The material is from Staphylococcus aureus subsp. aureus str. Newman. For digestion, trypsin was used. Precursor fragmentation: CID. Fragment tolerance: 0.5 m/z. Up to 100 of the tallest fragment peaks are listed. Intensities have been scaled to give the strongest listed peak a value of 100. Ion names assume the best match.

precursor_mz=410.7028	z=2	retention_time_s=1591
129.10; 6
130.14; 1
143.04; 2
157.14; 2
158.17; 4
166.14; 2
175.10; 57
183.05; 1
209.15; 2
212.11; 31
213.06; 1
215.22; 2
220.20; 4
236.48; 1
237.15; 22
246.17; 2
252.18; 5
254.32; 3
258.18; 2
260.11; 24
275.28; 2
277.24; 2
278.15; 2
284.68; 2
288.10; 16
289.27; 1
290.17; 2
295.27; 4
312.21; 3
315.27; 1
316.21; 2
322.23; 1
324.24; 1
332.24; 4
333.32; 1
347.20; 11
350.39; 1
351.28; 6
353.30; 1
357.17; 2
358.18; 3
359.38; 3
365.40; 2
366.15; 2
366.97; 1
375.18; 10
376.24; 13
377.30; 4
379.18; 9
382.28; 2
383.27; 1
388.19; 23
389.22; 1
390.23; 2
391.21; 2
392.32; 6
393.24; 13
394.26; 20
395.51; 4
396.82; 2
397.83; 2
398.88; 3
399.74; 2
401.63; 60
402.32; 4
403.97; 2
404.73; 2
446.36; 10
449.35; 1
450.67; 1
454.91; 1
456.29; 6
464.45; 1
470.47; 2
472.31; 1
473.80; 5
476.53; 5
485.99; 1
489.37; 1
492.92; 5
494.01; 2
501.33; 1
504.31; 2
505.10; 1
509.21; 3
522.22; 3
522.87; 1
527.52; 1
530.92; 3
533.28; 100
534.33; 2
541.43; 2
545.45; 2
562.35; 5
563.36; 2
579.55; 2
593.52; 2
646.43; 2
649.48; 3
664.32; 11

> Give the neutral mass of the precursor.
A neutral mass of 819.391 Da follows from (m/z − 1.00728) × 2.

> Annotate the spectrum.
175.10 y1, 446.36 y4, 533.28 y5, 664.32 y6, 288.10 b2, 375.18 b3, 158.17 y1-NH3, 456.29 b4-H2O, 129.10 a1, 260.11 a2, 347.20 y3 or a3, 401.63 precursor-H2O²⁺, 534.33 y5 M+1

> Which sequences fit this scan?
[Carbamidomethyl]-VMSVGDR (very likely)

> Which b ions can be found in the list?
b2 and b3.

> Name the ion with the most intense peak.
The peak at m/z 533.28 is y5: the last 5 residues (SVGDR), charge 1+.

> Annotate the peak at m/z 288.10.
m/z 288.10 is identified as b2, representing the first 2 residues (VM), charge 1+.

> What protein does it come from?
Glyceraldehyde-3-phosphate dehydrogenase (gapA, P0A038), residues 299 to 305 (not unique: other genes encoding it, 3).